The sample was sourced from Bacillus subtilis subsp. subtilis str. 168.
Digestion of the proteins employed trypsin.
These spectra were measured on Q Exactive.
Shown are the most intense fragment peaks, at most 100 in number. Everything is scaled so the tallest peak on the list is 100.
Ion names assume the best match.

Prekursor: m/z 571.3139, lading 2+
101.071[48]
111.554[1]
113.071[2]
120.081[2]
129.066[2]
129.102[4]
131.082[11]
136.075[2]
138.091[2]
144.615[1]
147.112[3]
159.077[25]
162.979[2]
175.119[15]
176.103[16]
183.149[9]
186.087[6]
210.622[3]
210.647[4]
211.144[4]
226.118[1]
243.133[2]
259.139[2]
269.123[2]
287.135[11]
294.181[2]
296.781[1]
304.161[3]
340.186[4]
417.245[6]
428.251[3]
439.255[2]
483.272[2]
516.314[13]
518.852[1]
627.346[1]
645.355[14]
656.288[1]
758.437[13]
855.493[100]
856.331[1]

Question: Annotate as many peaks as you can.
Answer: 175.119 y1 | 304.161 y2 | 417.245 y3 | 516.314 y4 | 645.355 y5 | 758.437 y6 | 855.493 y7 | 428.251 y7²⁺ | 159.077 b2 | 287.135 b3 | 627.346 y5-H2O | 483.272 y8-H2O²⁺ | 269.123 b3-H2O | 131.082 a2 | 259.139 a3 | 183.149 int PL-CO | 186.087 int GQ | 211.144 int PL | 226.118 int QP | 243.133 int LE | 340.186 int PLE | 439.255 int PLEV | 101.071 imm(Q)

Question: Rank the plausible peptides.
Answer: TGQPLEVIER
Conf.: 99%

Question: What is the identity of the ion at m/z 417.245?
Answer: The peak at m/z 417.245 comes from y3, that is, the last 3 residues (IER), charge 1+.